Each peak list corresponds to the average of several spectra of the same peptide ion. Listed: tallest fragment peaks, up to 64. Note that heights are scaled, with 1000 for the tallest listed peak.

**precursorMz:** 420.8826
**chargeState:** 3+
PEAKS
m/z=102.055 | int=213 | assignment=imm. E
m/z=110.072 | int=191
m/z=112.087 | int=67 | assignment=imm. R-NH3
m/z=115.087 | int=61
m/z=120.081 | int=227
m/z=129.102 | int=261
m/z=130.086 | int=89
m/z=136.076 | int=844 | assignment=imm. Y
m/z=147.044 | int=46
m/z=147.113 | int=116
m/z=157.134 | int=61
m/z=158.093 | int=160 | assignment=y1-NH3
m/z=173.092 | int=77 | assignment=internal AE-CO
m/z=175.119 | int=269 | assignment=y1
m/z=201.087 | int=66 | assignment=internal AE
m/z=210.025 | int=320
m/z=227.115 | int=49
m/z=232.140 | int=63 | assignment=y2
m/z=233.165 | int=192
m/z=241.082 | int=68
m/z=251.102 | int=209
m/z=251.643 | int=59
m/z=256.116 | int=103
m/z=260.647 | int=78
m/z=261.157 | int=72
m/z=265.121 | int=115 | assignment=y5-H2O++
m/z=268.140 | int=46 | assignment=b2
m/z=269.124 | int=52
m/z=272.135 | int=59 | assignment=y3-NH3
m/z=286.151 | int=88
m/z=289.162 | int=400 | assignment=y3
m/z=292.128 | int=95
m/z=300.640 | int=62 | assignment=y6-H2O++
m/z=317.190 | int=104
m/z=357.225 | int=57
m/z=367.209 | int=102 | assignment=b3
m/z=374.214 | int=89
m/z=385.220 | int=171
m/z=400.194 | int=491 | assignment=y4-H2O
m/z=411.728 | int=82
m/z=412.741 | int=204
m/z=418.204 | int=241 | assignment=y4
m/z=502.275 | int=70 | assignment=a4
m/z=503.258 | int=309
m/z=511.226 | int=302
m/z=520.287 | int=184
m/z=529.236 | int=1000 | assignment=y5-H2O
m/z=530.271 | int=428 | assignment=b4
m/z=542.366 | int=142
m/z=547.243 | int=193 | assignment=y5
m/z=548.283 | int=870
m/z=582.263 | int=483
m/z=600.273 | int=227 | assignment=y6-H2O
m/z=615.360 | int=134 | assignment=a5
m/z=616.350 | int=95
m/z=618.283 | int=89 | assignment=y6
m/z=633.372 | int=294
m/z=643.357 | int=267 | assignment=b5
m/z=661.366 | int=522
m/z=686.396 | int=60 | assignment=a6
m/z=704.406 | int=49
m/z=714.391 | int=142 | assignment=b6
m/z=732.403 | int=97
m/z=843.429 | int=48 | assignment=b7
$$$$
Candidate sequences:
1. E[-18.0106]RVYLAEEGGR: 99%
Chemical formula: C54H85N17O18 | Calculated monoisotopic mass: 1259.6258 Da | Backbone bonds with an ion: 9 of 10 | Species: Escherichia coli | Order not fixed by the main ion series: E1-R2

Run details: This one is from Escherichia coli. Fragmentation type: HCD.